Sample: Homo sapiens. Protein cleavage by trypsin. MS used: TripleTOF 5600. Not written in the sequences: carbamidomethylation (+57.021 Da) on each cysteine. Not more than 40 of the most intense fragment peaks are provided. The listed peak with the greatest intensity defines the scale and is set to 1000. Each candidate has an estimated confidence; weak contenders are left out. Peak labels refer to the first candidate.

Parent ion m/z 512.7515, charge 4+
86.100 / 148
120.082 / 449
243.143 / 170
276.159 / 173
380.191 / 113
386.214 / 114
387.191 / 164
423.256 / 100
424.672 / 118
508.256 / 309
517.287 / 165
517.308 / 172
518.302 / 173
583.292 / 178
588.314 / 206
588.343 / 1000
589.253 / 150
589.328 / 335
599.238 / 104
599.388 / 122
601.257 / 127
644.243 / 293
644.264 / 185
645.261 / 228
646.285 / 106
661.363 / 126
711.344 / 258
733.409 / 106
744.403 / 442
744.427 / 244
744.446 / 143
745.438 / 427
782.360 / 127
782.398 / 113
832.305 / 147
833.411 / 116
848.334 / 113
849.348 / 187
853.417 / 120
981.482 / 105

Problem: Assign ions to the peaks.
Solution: y3 +YIK at 423.256; y4 +C at 583.292; y5 +Q at 711.344; y6 +A at 782.398; y7 +A at 853.417; y8 +Q at 981.482; b3 +LHE at 380.191; b4 +Q at 508.256; b7-18 at 833.411

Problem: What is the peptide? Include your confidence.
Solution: LHEQLTESEQAAQCYIK - 90%

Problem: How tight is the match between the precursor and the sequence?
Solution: Calc. m/z 512.7493, error +4.3 ppm.